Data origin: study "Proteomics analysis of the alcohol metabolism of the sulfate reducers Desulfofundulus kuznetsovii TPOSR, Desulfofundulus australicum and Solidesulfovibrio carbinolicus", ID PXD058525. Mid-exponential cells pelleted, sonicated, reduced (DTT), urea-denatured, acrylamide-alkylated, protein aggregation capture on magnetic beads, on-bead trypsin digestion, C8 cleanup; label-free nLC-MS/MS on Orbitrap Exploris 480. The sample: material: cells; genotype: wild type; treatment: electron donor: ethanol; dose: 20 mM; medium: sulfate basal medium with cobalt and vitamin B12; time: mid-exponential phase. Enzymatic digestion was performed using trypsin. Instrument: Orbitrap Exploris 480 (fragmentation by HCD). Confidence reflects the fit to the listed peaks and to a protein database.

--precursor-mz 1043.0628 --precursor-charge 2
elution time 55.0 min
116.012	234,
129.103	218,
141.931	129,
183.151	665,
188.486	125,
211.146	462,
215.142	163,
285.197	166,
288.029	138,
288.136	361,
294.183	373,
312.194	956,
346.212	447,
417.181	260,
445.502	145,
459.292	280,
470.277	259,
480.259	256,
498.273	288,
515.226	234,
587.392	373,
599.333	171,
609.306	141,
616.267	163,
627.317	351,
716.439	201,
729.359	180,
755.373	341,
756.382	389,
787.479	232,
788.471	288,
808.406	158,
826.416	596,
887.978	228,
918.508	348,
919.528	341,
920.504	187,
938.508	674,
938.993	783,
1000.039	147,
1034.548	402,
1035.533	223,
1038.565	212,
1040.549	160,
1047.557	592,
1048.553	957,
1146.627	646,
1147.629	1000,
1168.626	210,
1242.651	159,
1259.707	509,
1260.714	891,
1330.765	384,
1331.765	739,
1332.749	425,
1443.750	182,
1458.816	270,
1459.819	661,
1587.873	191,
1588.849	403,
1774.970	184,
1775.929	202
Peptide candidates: {"PITWEQALVEMAEKLGAAK": "99%"}
Calculated mass: 2084.0976 Da
Mass error: +6.4 ppm
Intensity explained: 51%
Specificity: one end was not made by the enzyme
Order not fixed by the main ion series: P1-I2, G16-K19
Peaks accounted for:
| m/z | ion |
|---|---|
| 129.103 | y1-H2O |
| 183.151 | a2 |
| 211.146 | b2 |
| 215.142 | internal IT |
| 288.136 | internal TW |
| 294.183 | b3-H2O |
| 312.194 | b3 |
| 346.212 | y4 |
| 417.181 | internal TWE |
| 459.292 | y5 |
| 470.277 | a4 |
| 480.259 | b4-H2O |
| 498.273 | b4 |
| 515.226 | internal WEQA |
| 587.392 | y6 |
| 609.306 | b5-H2O |
| 627.317 | b5 |
| 716.439 | y7 |
| 755.373 | b6 |
| 787.479 | y8 |
| 808.406 | b7-H2O |
| 826.416 | b7 |
| 918.508 | y9 |
| 1034.548 | prec-NH3^2+ |
| 1038.565 | b9 |
| 1047.557 | y10 |
| 1146.627 | y11 |
| 1259.707 | y12 |
| 1330.765 | y13 |
| 1458.816 | y14 |
| 1587.873 | y15 |